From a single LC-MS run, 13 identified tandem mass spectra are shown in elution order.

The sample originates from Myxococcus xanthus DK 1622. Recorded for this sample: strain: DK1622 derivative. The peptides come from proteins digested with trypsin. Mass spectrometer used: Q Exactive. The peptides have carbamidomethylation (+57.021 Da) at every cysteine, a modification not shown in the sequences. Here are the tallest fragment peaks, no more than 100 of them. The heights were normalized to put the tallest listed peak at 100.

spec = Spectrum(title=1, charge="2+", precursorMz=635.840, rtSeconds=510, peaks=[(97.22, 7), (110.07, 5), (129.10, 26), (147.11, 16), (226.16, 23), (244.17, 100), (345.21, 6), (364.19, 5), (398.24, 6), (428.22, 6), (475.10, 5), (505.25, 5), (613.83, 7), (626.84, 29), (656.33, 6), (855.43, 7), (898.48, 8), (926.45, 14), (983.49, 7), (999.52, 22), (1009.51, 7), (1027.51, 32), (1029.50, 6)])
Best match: VRAEAEAQATPK (high, 99%)
Identified fragments: y1-H2O = 129.10, y1 = 147.11, y2-H2O = 226.16, y2 = 244.17, y3 = 345.21, b7(2+) = 364.19, y4-H2O = 398.24, b8(2+) = 428.22, b10-H2O(2+) = 505.25, p-H2O(2+) = 626.84, b6 = 656.33, b8 = 855.43, a9 = 898.48, b9 = 926.45, a10 = 999.52, b10-H2O = 1009.51, b10 = 1027.51

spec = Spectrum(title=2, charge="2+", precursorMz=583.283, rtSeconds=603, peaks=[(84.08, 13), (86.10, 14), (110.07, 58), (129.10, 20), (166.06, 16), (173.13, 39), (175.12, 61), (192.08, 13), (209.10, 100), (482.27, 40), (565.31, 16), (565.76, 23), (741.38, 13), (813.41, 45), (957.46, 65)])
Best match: AHGSPPISEDR (fairly high, 90%)
Identified fragments: imm L/I = 86.10, imm H = 110.07, y1 = 175.12, b2 = 209.10, y7 = 813.41, y9 = 957.46

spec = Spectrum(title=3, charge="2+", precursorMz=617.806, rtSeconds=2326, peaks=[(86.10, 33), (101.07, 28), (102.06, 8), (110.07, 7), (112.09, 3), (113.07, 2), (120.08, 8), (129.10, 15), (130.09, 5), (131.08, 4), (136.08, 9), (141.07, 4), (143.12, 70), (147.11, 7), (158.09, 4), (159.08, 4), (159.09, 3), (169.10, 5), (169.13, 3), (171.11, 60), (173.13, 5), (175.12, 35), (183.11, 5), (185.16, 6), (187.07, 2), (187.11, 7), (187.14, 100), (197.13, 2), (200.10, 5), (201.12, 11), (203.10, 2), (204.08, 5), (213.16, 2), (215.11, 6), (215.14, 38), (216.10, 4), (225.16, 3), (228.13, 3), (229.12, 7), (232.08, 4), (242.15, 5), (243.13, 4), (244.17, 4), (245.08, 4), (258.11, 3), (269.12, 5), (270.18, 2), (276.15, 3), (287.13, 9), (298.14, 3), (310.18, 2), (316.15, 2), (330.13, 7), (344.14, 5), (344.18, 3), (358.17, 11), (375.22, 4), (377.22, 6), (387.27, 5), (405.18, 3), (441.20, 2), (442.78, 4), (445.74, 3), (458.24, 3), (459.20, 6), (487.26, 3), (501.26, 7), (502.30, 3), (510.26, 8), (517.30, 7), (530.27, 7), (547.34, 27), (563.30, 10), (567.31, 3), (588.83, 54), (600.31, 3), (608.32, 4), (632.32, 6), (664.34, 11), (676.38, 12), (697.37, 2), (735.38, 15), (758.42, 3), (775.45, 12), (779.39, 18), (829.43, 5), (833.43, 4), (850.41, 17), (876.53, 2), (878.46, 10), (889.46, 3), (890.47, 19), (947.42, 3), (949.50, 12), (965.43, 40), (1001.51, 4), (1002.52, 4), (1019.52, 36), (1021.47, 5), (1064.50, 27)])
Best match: AVVDDATWTTR (high, 99%)
Identified fragments: imm R-NH3 = 112.09, a2 = 143.12, y1-NH3 = 158.09, imm W = 159.09, b2 = 171.11, y1 = 175.12, b3 = 270.18, internal VDD = 330.13, y3 = 377.22, y4 = 563.30, y5 = 664.34, y6 = 735.38, y7 = 850.41, y8-H2O = 947.42, y8 = 965.43, y9 = 1064.50

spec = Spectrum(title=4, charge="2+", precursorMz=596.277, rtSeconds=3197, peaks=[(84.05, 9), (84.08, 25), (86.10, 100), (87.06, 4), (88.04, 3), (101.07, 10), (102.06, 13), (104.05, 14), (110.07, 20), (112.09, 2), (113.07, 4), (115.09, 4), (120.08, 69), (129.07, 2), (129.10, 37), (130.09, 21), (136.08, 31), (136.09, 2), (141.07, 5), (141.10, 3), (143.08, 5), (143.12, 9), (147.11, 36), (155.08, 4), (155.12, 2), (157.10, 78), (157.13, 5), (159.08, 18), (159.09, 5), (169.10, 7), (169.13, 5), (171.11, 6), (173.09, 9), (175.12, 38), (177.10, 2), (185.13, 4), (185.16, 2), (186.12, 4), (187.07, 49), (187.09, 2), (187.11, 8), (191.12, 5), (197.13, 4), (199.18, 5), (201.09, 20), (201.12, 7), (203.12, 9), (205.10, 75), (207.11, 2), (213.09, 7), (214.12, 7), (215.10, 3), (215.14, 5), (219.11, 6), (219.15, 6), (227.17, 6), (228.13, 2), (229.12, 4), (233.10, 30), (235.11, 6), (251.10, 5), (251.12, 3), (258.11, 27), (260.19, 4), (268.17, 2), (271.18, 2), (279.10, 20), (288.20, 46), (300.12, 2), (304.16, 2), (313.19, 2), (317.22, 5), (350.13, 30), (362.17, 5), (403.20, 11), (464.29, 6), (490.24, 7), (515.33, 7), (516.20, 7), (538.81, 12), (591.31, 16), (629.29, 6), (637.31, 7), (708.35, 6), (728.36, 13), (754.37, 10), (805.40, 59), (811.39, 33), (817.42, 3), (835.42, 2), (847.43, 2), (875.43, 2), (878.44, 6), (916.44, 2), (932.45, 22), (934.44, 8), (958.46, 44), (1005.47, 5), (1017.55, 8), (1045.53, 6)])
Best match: DAAEPAFWER (high, 99%)
Identified fragments: imm E-H2O = 84.05, a1 = 88.04, imm E = 102.06, imm R-NH3 = 112.09, imm F = 120.08, a2 = 159.08, imm W = 159.09, y1 = 175.12, b2 = 187.07, b3 = 258.11, y2 = 304.16, y6(2+) = 403.20, y3 = 490.24, y4 = 637.31, y5 = 708.35, y6 = 805.40, y7 = 934.44, y8 = 1005.47
Probable second peptide in the scan: DREDLVFGIK, charge 2, m/z 596.32; its peaks: y1 = 147.11, y2 = 260.19, y3 = 317.22, y4 = 464.29, b4 = 516.20, b5 = 629.29, b6 = 728.36, b7 = 875.43, b8 = 932.45, b9 = 1045.53

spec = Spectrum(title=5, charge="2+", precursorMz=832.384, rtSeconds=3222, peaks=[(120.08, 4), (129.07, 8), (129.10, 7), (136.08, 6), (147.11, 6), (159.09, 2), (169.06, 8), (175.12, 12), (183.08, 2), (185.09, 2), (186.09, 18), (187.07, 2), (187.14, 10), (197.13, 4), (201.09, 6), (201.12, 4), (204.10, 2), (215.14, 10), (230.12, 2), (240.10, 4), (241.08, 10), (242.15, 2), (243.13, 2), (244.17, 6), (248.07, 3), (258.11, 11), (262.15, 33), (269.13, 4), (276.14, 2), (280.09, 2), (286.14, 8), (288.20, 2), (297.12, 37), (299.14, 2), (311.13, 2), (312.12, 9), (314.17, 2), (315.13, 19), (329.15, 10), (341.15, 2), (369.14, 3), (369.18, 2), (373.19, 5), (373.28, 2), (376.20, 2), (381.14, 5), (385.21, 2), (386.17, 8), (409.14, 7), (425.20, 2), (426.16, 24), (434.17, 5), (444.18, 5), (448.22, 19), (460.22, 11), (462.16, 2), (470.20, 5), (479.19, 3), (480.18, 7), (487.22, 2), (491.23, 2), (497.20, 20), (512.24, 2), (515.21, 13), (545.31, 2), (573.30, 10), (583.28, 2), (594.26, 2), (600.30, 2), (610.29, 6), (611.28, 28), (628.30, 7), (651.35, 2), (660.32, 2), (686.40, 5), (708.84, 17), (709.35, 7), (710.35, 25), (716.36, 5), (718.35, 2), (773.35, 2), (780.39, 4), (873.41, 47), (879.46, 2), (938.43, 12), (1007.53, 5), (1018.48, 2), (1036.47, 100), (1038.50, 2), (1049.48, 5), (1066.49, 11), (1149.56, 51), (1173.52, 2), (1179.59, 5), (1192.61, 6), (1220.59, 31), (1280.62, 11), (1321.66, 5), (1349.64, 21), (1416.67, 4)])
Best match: EGQEAIYYVYGESR (high, 99%)
Identified fragments: imm Y = 136.08, b2-H2O = 169.06, y1 = 175.12, internal EA-H2O = 183.08, internal GQ = 186.09, b2 = 187.07, internal EA = 201.09, internal QE-CO = 230.12, internal QE = 258.11, y2 = 262.15, b3-H2O = 297.12, internal QEA-H2O = 311.13, b3 = 315.13, internal QEA = 329.15, y3-H2O = 373.19, internal GQEA = 386.17, b4-H2O = 426.16, b4 = 444.18, y4 = 448.22, a5 = 487.22, b5-H2O = 497.20, b5 = 515.21, y5 = 611.28, y6 = 710.35, b7-H2O = 773.35, y7 = 873.41, y8 = 1036.47, y9 = 1149.56, y10 = 1220.59, y11 = 1349.64

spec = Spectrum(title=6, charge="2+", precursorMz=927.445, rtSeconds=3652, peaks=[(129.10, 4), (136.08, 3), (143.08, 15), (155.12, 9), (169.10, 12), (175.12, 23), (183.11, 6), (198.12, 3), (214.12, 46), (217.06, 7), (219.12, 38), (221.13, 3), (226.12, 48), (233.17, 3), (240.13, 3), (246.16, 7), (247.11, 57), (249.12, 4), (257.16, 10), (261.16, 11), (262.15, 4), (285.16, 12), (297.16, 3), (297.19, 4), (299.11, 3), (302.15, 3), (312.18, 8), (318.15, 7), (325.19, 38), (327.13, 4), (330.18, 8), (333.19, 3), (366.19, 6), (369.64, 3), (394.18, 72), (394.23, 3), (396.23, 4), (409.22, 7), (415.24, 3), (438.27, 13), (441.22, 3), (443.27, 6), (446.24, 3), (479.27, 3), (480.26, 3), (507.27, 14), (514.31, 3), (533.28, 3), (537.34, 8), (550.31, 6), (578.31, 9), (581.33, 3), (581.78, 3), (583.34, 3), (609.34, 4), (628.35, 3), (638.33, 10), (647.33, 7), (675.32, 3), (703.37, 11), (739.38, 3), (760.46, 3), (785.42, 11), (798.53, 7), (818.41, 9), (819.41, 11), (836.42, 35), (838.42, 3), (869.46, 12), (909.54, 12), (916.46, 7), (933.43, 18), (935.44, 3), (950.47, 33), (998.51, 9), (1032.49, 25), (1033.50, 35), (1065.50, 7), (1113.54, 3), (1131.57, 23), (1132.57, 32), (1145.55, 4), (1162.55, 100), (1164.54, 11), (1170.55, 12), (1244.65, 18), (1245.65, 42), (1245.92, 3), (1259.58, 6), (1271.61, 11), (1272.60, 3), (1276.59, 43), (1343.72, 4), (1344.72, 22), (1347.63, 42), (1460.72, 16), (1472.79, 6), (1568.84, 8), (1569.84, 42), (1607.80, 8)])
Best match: M[Oxidation]VFLANPDNPTGTAFSR (high, 99%)
Identified fragments: y1 = 175.12, b2-CH4SO = 183.11, a2 = 219.12, internal FL-CO = 233.17, b2 = 247.11, internal FL = 261.16, y2 = 262.15, internal NPD = 327.13, b3-CH4SO = 330.18, a3 = 366.19, b3 = 394.18, internal LANP = 396.23, y3 = 409.22, b4-CH4SO = 443.27, y4 = 480.26, b4 = 507.27, a5 = 550.31, b5 = 578.31, y11(2+) = 581.78, b6-CH4SO = 628.35, y6 = 638.33, b6-NH3 = 675.32, y7 = 739.38, y8-H2O = 818.41, y8-NH3 = 819.41, y8 = 836.42, y9-NH3 = 933.43, y9 = 950.47, y10 = 1065.50, y11 = 1162.55, y12-NH3 = 1259.58, y12 = 1276.59, y13 = 1347.63, y14 = 1460.72, y15 = 1607.80
Probable second peptide in the scan: AAAAPQVLVVDDTEQVAR, charge 2, m/z 927.00; its peaks: b2 = 143.08, b3 = 214.12, y2 = 246.16, b4 = 285.16, b7 = 609.34, y6 = 703.37, y9 = 1032.49, y10 = 1131.57, y11 = 1244.65, y12 = 1343.72, y14 = 1568.84

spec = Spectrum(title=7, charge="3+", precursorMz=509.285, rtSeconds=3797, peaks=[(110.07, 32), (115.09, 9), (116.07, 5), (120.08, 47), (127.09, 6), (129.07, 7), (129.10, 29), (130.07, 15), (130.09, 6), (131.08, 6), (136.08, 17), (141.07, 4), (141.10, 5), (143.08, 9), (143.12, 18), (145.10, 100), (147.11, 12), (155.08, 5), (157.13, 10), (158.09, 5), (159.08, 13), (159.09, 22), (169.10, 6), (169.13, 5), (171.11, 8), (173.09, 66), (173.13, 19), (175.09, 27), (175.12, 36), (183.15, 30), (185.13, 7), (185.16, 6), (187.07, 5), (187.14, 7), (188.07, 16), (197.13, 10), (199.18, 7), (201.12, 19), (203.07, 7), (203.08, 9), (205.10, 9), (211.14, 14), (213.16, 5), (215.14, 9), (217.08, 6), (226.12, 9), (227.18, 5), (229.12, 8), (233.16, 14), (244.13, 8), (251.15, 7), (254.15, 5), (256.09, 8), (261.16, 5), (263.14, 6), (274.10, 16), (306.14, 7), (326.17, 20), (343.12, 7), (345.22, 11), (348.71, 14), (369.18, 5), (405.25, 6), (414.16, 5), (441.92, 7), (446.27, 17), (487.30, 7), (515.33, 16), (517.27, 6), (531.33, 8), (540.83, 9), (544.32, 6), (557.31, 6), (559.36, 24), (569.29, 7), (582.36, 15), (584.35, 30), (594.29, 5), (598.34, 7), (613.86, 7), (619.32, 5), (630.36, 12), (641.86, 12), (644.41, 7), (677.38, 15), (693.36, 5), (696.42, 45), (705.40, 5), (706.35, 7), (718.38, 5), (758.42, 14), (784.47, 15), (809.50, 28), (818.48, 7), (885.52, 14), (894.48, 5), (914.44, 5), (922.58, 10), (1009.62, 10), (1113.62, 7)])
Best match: TAASDASLLHITGLR (high, 99%)
Identified fragments: imm H = 110.07, a2 = 145.10, b2-H2O = 155.08, y1-NH3 = 158.09, b2 = 173.09, y1 = 175.12, b3-H2O = 226.12, b3 = 244.13, internal ASD-H2O = 256.09, internal ASD = 274.10, y3 = 345.22, y6(2+) = 348.71, y7(2+) = 405.25, y4 = 446.27, y10(2+) = 540.83, y5 = 559.36, y11(2+) = 598.34, y12(2+) = 641.86, y13(2+) = 677.38, y6 = 696.42, y7 = 809.50, y8 = 922.58, y9 = 1009.62

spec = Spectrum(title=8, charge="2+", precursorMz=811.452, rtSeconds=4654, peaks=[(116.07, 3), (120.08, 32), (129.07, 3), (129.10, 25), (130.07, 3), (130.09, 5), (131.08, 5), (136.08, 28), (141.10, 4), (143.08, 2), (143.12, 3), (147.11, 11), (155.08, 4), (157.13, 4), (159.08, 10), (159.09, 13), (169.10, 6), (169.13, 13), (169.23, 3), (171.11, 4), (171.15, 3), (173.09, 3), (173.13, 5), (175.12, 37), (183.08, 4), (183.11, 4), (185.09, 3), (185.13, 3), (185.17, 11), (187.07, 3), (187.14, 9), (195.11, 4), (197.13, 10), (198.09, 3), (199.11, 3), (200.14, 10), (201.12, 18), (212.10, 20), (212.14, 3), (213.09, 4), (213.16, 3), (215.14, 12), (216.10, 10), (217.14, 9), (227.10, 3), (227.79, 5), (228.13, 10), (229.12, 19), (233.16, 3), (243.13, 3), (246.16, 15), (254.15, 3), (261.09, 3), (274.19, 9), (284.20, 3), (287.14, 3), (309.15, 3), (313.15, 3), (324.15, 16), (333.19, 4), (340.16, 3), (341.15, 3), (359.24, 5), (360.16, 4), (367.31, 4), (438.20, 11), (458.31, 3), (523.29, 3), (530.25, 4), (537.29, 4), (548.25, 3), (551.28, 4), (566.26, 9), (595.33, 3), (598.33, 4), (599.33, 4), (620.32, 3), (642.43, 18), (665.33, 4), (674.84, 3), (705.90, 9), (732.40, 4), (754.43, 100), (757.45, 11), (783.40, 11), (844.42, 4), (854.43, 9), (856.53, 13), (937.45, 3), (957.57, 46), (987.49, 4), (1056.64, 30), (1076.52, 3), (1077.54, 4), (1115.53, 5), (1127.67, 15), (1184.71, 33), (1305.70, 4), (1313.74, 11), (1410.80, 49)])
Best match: GGPPEGAVTVDALVLAR (high, 99%)
Identified fragments: internal GA = 129.07, internal AV-CO = 143.12, internal GP = 155.08, internal AL-CO = 157.13, internal EG-CO = 159.08, internal AV = 171.11, internal VT-CO = 173.13, y1 = 175.12, internal VT-H2O = 183.11, internal AL = 185.13, internal LV-CO = 185.17, internal EG = 187.07, internal PP = 195.11, internal PE-CO = 199.11, internal VT = 201.12, b3 = 212.10, internal LV = 213.16, internal PE = 227.10, internal GAV = 228.13, y2 = 246.16, internal ALV = 284.20, b4 = 309.15, internal PPE = 324.15, y3 = 359.24, b5 = 438.20, y4 = 458.31, b7-H2O = 548.25, internal PPEGAV = 551.28, b7 = 566.26, y6 = 642.43, b8 = 665.33, y14(2+) = 705.90, y15(2+) = 754.43, y7 = 757.45, y8 = 856.53, y9 = 957.57, y10 = 1056.64, y11 = 1127.67, y12 = 1184.71, y13 = 1313.74, y14 = 1410.80

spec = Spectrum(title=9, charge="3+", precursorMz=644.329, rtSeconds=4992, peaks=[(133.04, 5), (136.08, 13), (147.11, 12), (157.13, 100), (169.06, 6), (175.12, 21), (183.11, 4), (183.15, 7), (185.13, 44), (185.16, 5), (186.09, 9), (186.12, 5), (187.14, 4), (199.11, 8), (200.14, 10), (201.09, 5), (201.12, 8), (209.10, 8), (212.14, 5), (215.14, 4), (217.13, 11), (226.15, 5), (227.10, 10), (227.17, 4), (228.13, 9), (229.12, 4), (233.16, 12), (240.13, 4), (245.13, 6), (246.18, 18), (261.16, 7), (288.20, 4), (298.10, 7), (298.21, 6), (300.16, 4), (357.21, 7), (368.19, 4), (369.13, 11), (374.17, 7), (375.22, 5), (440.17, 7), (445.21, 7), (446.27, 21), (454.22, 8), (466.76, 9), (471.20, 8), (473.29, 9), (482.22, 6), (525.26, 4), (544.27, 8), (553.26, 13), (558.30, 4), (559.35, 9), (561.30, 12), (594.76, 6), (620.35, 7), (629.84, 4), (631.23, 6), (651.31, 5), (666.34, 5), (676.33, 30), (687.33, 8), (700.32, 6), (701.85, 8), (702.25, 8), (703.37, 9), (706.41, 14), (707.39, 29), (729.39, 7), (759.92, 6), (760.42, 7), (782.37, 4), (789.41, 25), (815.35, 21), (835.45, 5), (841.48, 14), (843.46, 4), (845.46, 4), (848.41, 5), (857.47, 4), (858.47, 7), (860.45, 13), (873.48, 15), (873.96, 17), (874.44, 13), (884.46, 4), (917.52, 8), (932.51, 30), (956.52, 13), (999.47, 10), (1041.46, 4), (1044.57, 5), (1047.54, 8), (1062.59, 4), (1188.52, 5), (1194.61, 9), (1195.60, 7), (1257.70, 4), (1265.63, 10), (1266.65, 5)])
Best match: AILACHAFDPEFLAEVK (high, 99%)
Identified fragments: imm C(cam) = 133.04, y1 = 147.11, a2 = 157.13, b2 = 185.13, y2 = 246.18, b3 = 298.21, internal AEV = 300.16, y3-H2O = 357.21, internal ACH = 369.13, internal PEF = 374.17, y3 = 375.22, internal ACHA = 440.17, y4 = 446.27, y8(2+) = 466.76, internal HAFD = 471.20, internal LACH = 482.22, internal PEFLA = 558.30, y5 = 559.35, b6 = 666.34, internal PEFLAE = 687.33, y12(2+) = 701.85, y6 = 706.41, y7 = 835.45, y8 = 932.51, b9 = 999.47, y9 = 1047.54, y10 = 1194.61, y11 = 1265.63

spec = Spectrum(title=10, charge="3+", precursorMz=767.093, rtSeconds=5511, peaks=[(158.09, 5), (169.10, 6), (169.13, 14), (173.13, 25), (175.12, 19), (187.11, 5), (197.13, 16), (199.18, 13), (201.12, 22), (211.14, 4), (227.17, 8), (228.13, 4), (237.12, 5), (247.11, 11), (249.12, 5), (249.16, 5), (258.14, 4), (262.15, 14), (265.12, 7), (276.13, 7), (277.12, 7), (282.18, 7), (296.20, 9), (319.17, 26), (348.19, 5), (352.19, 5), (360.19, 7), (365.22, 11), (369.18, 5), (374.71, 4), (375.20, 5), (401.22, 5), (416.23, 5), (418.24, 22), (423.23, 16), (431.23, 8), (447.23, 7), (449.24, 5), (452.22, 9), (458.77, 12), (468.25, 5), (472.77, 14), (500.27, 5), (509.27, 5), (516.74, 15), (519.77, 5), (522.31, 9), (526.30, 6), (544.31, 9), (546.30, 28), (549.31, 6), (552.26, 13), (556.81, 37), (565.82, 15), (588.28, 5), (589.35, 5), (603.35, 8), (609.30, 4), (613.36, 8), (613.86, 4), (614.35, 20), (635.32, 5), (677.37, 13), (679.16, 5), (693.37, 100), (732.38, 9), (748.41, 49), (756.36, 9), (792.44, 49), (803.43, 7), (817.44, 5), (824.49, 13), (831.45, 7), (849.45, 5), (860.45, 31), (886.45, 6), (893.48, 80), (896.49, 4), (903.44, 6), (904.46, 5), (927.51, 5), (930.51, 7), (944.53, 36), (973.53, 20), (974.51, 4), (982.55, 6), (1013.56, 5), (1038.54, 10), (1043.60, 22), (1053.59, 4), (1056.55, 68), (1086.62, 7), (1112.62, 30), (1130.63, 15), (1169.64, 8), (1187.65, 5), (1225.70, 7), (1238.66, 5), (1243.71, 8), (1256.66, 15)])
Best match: LLANHQAPVVSLYTVFQVGSR (high, 99%)
Identified fragments: y1-NH3 = 158.09, internal AP = 169.10, internal PV-CO = 169.13, internal SL-CO = 173.13, y1 = 175.12, internal VS = 187.11, internal PV = 197.13, a2 = 199.18, internal SL = 201.12, b2 = 227.17, internal QV = 228.13, internal YT-CO = 237.12, internal YT-H2O = 247.11, y2 = 262.15, internal YT = 265.12, internal FQ = 276.13, internal PVV = 296.20, y3 = 319.17, internal TVF = 348.19, b7(2+) = 374.71, internal VFQ = 375.20, y4-NH3 = 401.22, y4 = 418.24, b8(2+) = 423.23, b9(2+) = 472.77, y9-H2O(2+) = 519.77, b10(2+) = 522.31, y5 = 546.30, b5 = 549.31, b11-H2O(2+) = 556.81, b11(2+) = 565.82, b6 = 677.37, y6 = 693.37, b7 = 748.41, y7 = 792.44, y15-NH3(2+) = 803.43, y8 = 893.48, b9-NH3 = 927.51, b9 = 944.53, y9-H2O = 1038.54, b10 = 1043.60, y9 = 1056.55, b11-H2O = 1112.62, b11 = 1130.63, b12-H2O = 1225.70, y11-H2O = 1238.66, b12 = 1243.71, y11 = 1256.66

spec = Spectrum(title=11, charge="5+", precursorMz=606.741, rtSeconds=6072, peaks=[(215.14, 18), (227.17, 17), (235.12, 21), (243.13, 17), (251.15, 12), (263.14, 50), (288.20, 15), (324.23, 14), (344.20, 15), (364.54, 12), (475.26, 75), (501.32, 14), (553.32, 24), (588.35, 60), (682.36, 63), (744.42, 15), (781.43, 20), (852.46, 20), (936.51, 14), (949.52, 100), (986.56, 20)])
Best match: LAVDGHDLFIELSPHPILLPAVEQHLR (fairly high, 90%)
Identified fragments: internal IE-CO = 215.14, internal IL = 227.17, internal PH = 235.12, internal IE = 243.13, internal HL = 251.15, y2 = 288.20, internal PIL = 324.23, y8(2+) = 475.26, y4 = 553.32, y10(2+) = 588.35, y5 = 682.36, y6 = 781.43, y7 = 852.46, y8 = 949.52

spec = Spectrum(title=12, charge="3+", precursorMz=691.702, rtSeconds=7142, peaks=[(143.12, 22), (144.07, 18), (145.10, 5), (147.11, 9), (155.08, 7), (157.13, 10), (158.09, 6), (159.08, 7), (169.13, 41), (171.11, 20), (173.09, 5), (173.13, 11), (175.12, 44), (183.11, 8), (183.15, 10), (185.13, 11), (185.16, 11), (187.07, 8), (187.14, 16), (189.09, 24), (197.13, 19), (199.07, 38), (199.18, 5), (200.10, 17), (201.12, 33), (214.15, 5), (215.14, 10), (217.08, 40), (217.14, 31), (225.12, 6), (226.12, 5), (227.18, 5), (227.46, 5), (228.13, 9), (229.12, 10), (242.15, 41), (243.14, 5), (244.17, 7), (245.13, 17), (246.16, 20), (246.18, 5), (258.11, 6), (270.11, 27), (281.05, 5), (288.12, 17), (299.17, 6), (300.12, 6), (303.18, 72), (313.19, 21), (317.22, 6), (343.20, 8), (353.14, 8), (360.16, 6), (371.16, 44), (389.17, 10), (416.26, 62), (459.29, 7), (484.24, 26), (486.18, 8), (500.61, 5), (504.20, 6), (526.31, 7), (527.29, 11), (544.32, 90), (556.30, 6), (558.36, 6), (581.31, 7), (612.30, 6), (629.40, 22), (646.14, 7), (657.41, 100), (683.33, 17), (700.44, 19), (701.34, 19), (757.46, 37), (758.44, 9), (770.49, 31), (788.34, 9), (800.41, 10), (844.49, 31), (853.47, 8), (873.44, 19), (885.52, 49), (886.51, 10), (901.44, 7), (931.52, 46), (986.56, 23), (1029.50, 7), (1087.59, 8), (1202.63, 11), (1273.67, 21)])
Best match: DTATLQAVADTTDILQIGAR (high, 99%)
Identified fragments: internal AV-CO = 143.12, internal TA-CO = 145.10, internal TA-H2O = 155.08, y1-NH3 = 158.09, internal AD-CO = 159.08, internal AV = 171.11, internal TA = 173.09, y1 = 175.12, internal AD = 187.07, internal TL-CO = 187.14, a2 = 189.09, internal TL-H2O = 197.13, b2-H2O = 199.07, internal IL-CO = 199.18, internal QA = 200.10, internal DI-CO = 201.12, internal LQ-CO = 214.15, internal TL = 215.14, b2 = 217.08, internal IL = 227.18, internal DI = 229.12, internal LQ = 242.15, y2 = 246.16, b3-H2O = 270.11, b3 = 288.12, internal QAV = 299.17, y3 = 303.18, internal LQA = 313.19, internal TLQ = 343.20, b4-H2O = 371.16, b4 = 389.17, y4 = 416.26, b5-H2O = 484.24, y5-NH3 = 527.29, y5 = 544.32, b6-H2O = 612.30, y6 = 657.41, b7-H2O = 683.33, b7 = 701.34, y7 = 770.49, b8 = 800.41, y8 = 885.52, y9 = 986.56, y10 = 1087.59, y11 = 1202.63, y12 = 1273.67

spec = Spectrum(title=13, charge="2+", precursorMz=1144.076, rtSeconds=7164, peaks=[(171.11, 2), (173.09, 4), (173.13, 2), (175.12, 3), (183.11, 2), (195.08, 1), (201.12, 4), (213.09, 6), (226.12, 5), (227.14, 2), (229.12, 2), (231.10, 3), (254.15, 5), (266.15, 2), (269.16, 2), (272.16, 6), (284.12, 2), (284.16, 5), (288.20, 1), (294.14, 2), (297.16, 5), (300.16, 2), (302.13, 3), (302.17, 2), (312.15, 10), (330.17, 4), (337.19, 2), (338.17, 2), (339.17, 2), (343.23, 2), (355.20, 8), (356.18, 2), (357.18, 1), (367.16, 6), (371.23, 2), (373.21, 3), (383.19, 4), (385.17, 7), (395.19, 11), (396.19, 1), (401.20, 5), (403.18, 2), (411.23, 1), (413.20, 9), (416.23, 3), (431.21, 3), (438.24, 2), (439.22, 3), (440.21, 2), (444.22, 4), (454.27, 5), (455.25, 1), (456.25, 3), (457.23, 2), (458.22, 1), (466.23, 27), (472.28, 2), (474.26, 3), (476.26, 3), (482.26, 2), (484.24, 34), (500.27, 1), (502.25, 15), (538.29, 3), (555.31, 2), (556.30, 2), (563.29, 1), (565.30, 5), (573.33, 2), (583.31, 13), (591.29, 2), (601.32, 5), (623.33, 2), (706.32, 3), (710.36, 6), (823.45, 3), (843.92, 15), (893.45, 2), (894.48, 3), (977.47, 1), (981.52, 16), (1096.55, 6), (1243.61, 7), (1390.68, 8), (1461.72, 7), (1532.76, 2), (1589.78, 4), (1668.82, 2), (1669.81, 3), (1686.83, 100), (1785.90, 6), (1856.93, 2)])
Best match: ETVTAVPGAAFFDSALSFGMIR (high, 99%)
Identified fragments: internal AV = 171.11, internal TA = 173.09, internal TV-CO = 173.13, y1 = 175.12, internal TV-H2O = 183.11, internal TV = 201.12, b2-H2O = 213.09, internal PGA = 226.12, b2 = 231.10, internal VPG = 254.15, internal VTA = 272.16, y2 = 288.20, internal PGAA = 297.16, a3 = 302.17, b3-H2O = 312.15, b3 = 330.17, internal VTAV = 371.23, internal TVTA = 373.21, b4-H2O = 413.20, b4 = 431.21, internal PGAAF = 444.22, a5 = 474.26, y4 = 476.26, b5-H2O = 484.24, b5 = 502.25, a6 = 573.33, b6-H2O = 583.31, internal PGAAFF = 591.29, b6 = 601.32, y5 = 623.33, y6 = 710.36, y7 = 823.45, y16(2+) = 843.92, y17(2+) = 893.45, y8 = 894.48, y9 = 981.52, y10 = 1096.55, y11 = 1243.61, y12 = 1390.68, y13 = 1461.72, y14 = 1532.76, y15 = 1589.78, y16-H2O = 1668.82, y16-NH3 = 1669.81, y16 = 1686.83, y17 = 1785.90, y18 = 1856.93